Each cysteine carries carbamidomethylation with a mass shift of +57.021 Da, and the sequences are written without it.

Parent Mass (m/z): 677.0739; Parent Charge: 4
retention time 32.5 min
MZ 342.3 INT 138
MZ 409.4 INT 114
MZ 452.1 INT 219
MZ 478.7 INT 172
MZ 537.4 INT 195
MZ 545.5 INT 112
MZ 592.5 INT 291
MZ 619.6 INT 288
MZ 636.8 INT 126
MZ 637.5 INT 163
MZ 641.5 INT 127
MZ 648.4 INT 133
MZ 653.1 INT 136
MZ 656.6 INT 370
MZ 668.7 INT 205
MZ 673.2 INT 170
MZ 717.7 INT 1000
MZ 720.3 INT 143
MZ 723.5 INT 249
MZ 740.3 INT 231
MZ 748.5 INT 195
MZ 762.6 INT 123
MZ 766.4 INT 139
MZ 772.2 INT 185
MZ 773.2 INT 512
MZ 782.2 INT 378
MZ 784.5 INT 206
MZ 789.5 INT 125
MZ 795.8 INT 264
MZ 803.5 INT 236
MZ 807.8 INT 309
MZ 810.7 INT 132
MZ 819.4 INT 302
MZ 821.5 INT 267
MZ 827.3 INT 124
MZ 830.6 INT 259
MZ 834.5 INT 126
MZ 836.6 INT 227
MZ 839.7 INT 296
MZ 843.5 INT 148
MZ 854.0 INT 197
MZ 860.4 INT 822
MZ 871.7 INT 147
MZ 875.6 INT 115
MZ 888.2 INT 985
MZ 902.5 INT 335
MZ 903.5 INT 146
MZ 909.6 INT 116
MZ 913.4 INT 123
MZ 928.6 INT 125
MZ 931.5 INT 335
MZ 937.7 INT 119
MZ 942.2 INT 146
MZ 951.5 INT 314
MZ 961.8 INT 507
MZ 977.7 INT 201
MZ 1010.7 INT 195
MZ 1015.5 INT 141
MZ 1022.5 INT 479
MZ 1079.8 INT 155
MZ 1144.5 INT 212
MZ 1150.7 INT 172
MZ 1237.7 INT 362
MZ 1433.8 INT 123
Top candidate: GASATCHVFPDEPVSKADLWQAYR
How sure: 99%
Modified residues: only the fixed ones
Elemental formula: C120H177N33O37S
Monoisotopic mass: 2704.2704 Da
Error: -1.4 ppm
Share of listed intensity explained: 45%
Backbone bonds with an ion: 13 of 23
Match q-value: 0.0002
Measured neutral mass: 2704.266 Da
Order not shown by the fragments: G1-C6, H7-V8, P13-V14, Q21-R24
Assigned peaks:
MZ 342.3 INT 138 unknown
MZ 409.4 INT 114 unknown
MZ 452.1 INT 219 unknown
MZ 478.7 INT 172 unknown
MZ 537.4 INT 195 y4+
MZ 545.5 INT 112 unknown
MZ 592.5 INT 291 y15+++
MZ 619.6 INT 288 y10++
MZ 636.8 INT 126 b12++
MZ 637.5 INT 163 unknown
MZ 641.5 INT 127 unknown
MZ 648.4 INT 133 unknown
MZ 653.1 INT 136 unknown
MZ 656.6 INT 370 unknown
MZ 668.7 INT 205 unknown
MZ 673.2 INT 170 unknown
MZ 717.7 INT 1000 y12++
MZ 720.3 INT 143 y18+++
MZ 723.5 INT 249 y5+
MZ 740.3 INT 231 unknown
MZ 748.5 INT 195 unknown
MZ 762.6 INT 123 unknown
MZ 766.4 INT 139 b8-H2O+ or b21+++
MZ 772.2 INT 185 unknown
MZ 773.2 INT 512 unknown
MZ 782.2 INT 378 y13++
MZ 784.5 INT 206 b8+
MZ 789.5 INT 125 unknown
MZ 795.8 INT 264 unknown
MZ 803.5 INT 236 unknown
MZ 807.8 INT 309 unknown
MZ 810.7 INT 132 unknown
MZ 819.4 INT 302 unknown
MZ 821.5 INT 267 unknown
MZ 827.3 INT 124 unknown
MZ 830.6 INT 259 unknown
MZ 834.5 INT 126 unknown
MZ 836.6 INT 227 y6+
MZ 839.7 INT 296 y14++
MZ 843.5 INT 148 unknown
MZ 854.0 INT 197 unknown
MZ 860.4 INT 822 unknown
MZ 871.7 INT 147 unknown
MZ 875.6 INT 115 unknown
MZ 888.2 INT 985 y15++
MZ 902.5 INT 335 unknown
MZ 903.5 INT 146 unknown
MZ 909.6 INT 116 unknown
MZ 913.4 INT 123 b9-H2O+
MZ 928.6 INT 125 unknown
MZ 931.5 INT 335 b9+
MZ 937.7 INT 119 unknown
MZ 942.2 INT 146 unknown
MZ 951.5 INT 314 y7+
MZ 961.8 INT 507 y16++
MZ 977.7 INT 201 unknown
MZ 1010.7 INT 195 unknown
MZ 1015.5 INT 141 unknown
MZ 1022.5 INT 479 y8+
MZ 1079.8 INT 155 y18++
MZ 1144.5 INT 212 unknown
MZ 1150.7 INT 172 y9+
MZ 1237.7 INT 362 y10+
MZ 1433.8 INT 123 y12+

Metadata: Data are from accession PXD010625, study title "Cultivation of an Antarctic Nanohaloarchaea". Experimental condition: run type: fraction series; organism: Candidatus Nanohaloarchaeum antarcticus with Halorubrum lacusprofundi (enrichment co-culture); material: cells (whole cell protein extract); extract: SDS-PAGE gel slice, in-gel trypsin digest; fraction: gel slice below 52 kDa. Digestion of the proteins employed trypsin. Data acquired on Orbitrap Fusion Lumos. The fragment scans are low resolution (about ±0.5 m/z).